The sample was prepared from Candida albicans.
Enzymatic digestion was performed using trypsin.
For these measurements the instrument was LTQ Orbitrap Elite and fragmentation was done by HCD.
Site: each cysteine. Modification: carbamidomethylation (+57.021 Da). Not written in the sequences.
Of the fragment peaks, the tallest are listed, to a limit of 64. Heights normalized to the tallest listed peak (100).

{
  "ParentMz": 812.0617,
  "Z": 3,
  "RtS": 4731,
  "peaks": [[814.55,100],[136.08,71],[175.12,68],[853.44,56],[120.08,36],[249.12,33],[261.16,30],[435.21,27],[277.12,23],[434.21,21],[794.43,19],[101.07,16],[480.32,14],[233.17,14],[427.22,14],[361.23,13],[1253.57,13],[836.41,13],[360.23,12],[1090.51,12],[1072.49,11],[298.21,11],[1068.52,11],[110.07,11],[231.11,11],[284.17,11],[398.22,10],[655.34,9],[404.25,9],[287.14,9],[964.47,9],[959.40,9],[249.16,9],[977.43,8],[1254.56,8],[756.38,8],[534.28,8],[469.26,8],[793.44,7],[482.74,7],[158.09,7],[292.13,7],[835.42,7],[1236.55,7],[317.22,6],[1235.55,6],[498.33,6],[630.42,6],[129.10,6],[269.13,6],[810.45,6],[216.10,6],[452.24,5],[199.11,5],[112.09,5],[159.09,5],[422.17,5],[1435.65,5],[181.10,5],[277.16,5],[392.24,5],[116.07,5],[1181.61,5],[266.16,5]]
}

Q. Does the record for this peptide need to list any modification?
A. None.

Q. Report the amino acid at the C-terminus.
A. K, that is, lysine.

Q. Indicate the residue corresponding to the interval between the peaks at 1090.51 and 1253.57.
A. Gap 163.06: tyrosine (Y), residue mass 163.06.

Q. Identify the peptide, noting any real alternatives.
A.
1. EFYQGNHTIYLSQPTWANHK [0.99]

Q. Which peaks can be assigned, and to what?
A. 136.08 Imm-Y, 853.44 y7+, 120.08 Imm-F, 249.12 a2+, 277.12 b2+, 101.07 Imm-Q, 427.22 y7++, 1253.57 b10+, 836.41 y7-NH3+, 1090.51 b9+, 1072.49 b9-H2O+, 1068.52 y9+, 110.07 Imm-H, 284.17 y2+, 398.22 y3+, 655.34 y5+, 964.47 y8-NH3+, 959.40 b8-H2O+, 249.16 internal IY-CO, 977.43 b8+, 756.38 y6+, 469.26 y4+, 482.74 y8-NH3++, 292.13 internal YQ, 835.42 y7-H2O+, 1236.55 b10-NH3+, 1235.55 b10-H2O+, 129.10 y1-H2O+, 216.10 internal SQ, 452.24 y4-NH3+, 199.11 internal PT, 159.09 Imm-W, 422.17 b3-H2O+, 181.10 internal PT-H2O, 277.16 internal IY, 1181.61 y10+, 266.16 y2-H2O+